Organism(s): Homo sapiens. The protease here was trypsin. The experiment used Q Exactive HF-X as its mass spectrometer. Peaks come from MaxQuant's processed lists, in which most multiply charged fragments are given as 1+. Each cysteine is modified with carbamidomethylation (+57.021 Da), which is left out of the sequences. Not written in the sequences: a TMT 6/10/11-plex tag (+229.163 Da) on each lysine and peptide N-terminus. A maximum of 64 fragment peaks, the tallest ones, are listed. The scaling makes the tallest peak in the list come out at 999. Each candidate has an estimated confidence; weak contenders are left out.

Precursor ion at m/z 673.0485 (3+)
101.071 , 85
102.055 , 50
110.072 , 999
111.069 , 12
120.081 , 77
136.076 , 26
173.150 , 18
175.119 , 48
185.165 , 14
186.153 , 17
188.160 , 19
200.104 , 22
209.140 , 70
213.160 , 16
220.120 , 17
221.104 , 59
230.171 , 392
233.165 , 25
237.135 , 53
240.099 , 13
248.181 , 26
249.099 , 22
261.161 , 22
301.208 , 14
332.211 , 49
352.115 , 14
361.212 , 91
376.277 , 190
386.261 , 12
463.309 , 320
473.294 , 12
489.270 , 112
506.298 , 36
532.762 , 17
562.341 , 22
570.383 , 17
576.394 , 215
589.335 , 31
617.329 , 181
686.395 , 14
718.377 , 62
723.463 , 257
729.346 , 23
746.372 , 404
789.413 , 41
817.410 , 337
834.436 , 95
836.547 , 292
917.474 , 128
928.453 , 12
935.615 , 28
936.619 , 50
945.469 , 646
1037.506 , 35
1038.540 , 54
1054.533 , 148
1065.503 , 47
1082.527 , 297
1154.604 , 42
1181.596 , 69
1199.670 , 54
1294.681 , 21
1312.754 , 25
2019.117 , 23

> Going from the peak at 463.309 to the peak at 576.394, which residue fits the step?
For a gap of 113.085, the match is leucine or isoleucine (L/I), with residue mass 113.084.

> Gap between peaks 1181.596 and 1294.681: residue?
The step is 113.085; leucine or isoleucine (L/I) has residue mass 113.084 and matches it.

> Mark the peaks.
110.072	H immonium
945.469	b6
746.372	b4
230.171	tag ion
817.410	b5
463.309	y2
1082.527	b7
836.547	y5
723.463	y4
576.394	y3
376.277	y1
617.329	b3
1054.533	a7
917.474	a6
489.270	b2
361.212	b1
101.071	Q immonium
120.081	F immonium
209.140	HV-28 internal
1181.596	b8
718.377	a4
237.135	HV internal
102.055	E immonium
1065.503	b7-17
789.413	a5
589.335	a3
935.615	y6
233.165	LF-28 internal
729.346	b4-17
261.161	LF internal
200.104	AQ internal
1294.681	b9
532.762	b7-18^2
213.160	VL internal
185.165	VL-28 internal

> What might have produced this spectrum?
MQQEAQHVLFLSK (99%)

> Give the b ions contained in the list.
b1, b2, b3, b4, b5, b6, b7, b8 and b9.

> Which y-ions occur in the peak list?
y1, y2, y3, y4, y5 and y6.

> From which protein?
Coiled-coil domain-containing protein 137 (CCDC137, Q6PK04), residues 129 to 141.

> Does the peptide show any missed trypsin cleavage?
None were missed.